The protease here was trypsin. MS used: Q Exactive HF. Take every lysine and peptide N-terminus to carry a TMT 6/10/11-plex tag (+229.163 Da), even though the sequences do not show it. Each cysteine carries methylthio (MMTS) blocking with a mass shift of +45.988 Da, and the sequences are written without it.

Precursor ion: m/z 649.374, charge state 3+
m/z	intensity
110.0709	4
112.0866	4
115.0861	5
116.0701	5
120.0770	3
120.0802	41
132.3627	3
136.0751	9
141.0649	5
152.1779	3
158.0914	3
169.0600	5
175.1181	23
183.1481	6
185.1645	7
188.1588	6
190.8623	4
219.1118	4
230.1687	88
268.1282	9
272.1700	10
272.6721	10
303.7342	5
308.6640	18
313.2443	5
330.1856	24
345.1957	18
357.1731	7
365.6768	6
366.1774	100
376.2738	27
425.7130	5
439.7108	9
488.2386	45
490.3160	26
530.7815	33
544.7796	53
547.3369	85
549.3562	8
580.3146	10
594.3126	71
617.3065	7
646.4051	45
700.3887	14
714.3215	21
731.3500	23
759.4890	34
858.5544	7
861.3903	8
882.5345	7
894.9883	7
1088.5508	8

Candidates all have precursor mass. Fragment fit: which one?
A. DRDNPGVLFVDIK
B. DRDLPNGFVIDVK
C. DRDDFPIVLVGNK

DRDDFPIVLVGNK, labeled C. The matched b and y ions number 3 for A, 3 for B and 16 for C.

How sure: secure
Fragment annotation: 376.2738: y1 | 490.3160: y2 | 547.3369: y3 | 646.4051: y4 | 759.4890: y5 | 858.5544: y6 | 345.1957: b1 | 308.6640: b3^2 | 731.3500: b4 | 366.1774: b4^2 | 439.7108: b5^2 | 488.2386: b6^2 | 1088.5508: b7 | 544.7796: b7^2 | 594.3126: b8^2 | 700.3887: b10^2 | 714.3215: b4-NH3 | 357.1731: b4-H2O^2 | 861.3903: b5-NH3 | 112.0866: imm R-NH3 | 120.0802: imm F | 230.1687: tag ion